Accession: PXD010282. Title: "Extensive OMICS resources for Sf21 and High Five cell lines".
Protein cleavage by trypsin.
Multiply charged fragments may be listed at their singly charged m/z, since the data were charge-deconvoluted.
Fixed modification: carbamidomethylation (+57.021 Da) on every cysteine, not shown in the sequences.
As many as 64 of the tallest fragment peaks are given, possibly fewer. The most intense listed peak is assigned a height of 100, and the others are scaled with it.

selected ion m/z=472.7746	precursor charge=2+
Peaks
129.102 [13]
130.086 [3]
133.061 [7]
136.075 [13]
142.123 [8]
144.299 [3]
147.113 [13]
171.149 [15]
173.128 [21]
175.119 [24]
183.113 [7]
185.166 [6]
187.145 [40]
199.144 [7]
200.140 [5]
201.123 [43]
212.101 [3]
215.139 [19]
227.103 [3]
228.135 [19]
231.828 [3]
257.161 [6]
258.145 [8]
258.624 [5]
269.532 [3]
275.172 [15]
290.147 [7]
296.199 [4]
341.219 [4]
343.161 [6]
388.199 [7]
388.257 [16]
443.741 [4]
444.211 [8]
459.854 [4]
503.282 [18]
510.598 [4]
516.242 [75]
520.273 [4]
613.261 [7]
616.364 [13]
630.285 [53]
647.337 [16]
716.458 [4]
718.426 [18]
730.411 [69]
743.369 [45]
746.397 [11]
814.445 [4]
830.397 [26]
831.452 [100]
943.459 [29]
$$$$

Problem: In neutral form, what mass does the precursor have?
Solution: Neutral mass: 943.535 Da; formula: (m/z − 1.00728) × 2.

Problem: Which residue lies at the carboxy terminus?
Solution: Residue: lysine (K).

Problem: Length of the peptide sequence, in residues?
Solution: 8 residues in total.

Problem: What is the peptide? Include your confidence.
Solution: ITNIDLQK (very high, 99%)

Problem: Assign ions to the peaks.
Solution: 129.102 is y1-H2O, 130.086 is y1-NH3, 147.113 is y1, 187.145 is a2, 215.139 is b2, 257.161 is y2-H2O, 258.145 is y2-NH3, 275.172 is y2, 343.161 is NID internal, 388.257 is y3, 444.211 is TNID internal, 503.282 is y4, 616.364 is y5, 730.411 is y6, 831.452 is y7

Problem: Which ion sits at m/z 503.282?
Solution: m/z 503.282 = y4; the last 4 residues (DLQK), charge 1+.

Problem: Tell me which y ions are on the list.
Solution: y1, y2, y3, y4, y5, y6 and y7.

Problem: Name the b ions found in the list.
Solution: b2.

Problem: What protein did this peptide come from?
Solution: SFRICE_003521 (SFRICE_003521, A0A2H1WF68, Spodoptera frugiperda), residues 379 to 386; it is shared, with other genes numbering 2.